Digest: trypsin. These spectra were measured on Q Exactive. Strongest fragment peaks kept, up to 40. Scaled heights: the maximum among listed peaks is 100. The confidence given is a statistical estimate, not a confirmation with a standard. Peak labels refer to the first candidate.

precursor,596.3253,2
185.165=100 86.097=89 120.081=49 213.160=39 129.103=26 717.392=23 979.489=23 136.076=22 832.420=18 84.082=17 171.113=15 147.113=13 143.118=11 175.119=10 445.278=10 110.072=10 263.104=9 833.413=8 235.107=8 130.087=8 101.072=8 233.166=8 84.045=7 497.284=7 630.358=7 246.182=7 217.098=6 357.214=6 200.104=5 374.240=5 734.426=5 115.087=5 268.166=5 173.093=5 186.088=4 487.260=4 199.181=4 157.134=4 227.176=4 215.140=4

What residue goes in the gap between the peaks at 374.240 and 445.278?
Gap: 71.038 | Match: alanine (A) | Residue mass: 71.037

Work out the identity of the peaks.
{"y1+": 147.113, "y2+": 246.182, "y3+": 374.240, "y4+": 445.278, "y6+": 630.358, "y7+": 717.392, "y8+": 832.420, "y9+": 979.489, "b2+": 213.160, "y1-H2O+": 129.103, "y1-NH3+": 130.087, "y3-NH3+": 357.214, "a2+": 185.165, "int(GQ)": 186.088, "int(QA)": 200.104, "int(FD-CO)": 235.107, "int(FD)": 263.104, "imm(Q-NH3)": 84.045, "imm(K-NH3)": 84.082, "imm(L/I)": 86.097, "imm(Q)": 101.072, "imm(F)": 120.081}

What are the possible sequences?
1. VLFDSGQAQVK	confident

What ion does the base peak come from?
The identity of the m/z 185.165 peak is a2+: the first 2 residues (VL), charge 1+, minus CO.